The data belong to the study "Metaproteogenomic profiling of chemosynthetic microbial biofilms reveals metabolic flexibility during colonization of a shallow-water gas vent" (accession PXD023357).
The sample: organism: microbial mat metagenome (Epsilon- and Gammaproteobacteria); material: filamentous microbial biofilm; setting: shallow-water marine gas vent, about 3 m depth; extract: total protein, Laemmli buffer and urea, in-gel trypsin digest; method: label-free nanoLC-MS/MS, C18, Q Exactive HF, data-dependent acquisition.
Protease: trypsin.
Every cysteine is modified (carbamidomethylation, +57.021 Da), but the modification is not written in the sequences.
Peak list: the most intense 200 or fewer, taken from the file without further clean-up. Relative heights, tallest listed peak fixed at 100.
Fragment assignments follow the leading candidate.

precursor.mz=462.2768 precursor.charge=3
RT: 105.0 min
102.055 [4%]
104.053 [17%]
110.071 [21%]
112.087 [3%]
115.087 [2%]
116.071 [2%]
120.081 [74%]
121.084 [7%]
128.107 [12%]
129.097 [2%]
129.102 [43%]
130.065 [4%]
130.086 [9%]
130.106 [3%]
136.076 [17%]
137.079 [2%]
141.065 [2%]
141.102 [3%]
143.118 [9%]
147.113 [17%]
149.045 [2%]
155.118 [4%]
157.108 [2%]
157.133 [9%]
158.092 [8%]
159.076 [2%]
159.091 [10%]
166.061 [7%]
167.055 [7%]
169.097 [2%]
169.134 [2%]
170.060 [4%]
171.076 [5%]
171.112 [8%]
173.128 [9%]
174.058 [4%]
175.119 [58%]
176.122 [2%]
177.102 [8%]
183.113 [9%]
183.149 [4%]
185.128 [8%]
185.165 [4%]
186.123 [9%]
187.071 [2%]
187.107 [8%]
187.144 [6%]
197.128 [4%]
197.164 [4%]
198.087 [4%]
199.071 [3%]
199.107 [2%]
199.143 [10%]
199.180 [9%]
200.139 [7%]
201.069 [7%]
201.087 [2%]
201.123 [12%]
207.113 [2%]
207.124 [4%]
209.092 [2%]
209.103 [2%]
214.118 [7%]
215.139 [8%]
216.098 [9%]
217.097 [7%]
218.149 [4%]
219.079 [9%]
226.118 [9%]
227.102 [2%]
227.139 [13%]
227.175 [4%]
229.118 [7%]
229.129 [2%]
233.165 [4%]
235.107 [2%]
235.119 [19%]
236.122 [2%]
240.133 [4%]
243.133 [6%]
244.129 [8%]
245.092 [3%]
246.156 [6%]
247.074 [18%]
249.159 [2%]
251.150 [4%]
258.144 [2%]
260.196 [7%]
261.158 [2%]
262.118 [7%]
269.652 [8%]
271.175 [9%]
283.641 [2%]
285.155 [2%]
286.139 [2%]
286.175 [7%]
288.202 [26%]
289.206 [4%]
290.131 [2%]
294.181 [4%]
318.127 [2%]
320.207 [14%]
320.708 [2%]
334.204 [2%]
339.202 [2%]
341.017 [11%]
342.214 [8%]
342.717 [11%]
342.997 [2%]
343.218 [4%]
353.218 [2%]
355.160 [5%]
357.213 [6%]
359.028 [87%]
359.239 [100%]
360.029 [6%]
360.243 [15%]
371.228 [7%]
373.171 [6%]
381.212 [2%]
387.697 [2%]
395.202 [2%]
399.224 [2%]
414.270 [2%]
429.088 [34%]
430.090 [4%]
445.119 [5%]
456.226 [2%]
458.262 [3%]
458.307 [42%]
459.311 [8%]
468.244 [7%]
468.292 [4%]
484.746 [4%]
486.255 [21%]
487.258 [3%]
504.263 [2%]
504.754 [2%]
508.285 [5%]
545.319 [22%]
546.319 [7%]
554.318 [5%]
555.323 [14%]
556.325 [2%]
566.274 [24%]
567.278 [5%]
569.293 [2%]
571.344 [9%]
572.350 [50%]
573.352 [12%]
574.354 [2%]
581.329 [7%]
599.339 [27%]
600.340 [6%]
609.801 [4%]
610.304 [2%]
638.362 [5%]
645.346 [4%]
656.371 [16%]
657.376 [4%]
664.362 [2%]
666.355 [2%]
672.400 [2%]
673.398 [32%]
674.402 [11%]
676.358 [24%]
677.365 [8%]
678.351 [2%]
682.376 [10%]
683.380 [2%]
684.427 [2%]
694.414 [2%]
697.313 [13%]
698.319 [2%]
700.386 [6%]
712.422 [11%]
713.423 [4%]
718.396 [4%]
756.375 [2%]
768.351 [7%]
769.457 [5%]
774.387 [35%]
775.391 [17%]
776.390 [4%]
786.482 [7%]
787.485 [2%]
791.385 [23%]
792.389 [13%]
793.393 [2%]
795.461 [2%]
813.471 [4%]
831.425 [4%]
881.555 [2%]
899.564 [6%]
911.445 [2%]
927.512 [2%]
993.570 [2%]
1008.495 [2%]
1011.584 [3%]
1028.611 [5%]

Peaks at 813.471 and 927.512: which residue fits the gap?
Gap: 114.041 | Match: asparagine (N) | Residue mass: 114.043

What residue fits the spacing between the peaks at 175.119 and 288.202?
The residue mass of leucine or isoleucine (L/I) is 113.084, which matches the gap of 113.083.

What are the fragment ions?
imm(E) = 102.055, imm(R-NH3) = 112.087, y1-H2O = 157.108, y1-NH3 = 158.092, y1 = 175.119, y1 13C = 176.122, a2 = 201.123, b2 = 229.118, b4-NH3^2+ = 235.119, y2-NH3 = 271.175, int NVA = 285.155, y2 = 288.202, y2 13C = 289.206, b3-H2O = 339.202, y3-NH3 = 342.214, y3-NH3 13C = 343.218, int KEL-H2O = 353.218, int DKE-H2O = 355.160, b3 = 357.213, y3 = 359.239, y3 13C = 360.243, int KEL = 371.228, int DKE = 373.171, a4 = 458.262, y4 = 458.307, y4 13C = 459.311, b4-H2O = 468.244, b4 = 486.255, b4 13C = 487.258, y5-NH3 = 555.323, y5-NH3 13C = 556.325, a5 = 571.344, y5 = 572.350, y5 13C = 573.352, y5 13C2 = 574.354, b5-H2O = 581.329, b5 = 599.339, b5 13C = 600.340, y6-NH3 = 656.371, y6-NH3 13C = 657.376, y6 = 673.398, y6 13C = 674.402, a6 = 684.427, b6-H2O = 694.414, b6 = 712.422, b6 13C = 713.423, y7-NH3 = 769.457, y7 = 786.482, y7 13C = 787.485, b7-H2O = 795.461, b7 = 813.471, y8-H2O = 881.555, y8 = 899.564, b8 = 927.512, y9-NH3 = 1011.584, y9 = 1028.611

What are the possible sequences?
LDKELLTNVALR [0.99]

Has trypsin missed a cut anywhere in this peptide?
1 missed, following K3.

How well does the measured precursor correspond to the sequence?
The calculated m/z equals 462.2768; accordingly, the error equals 0.0 ppm.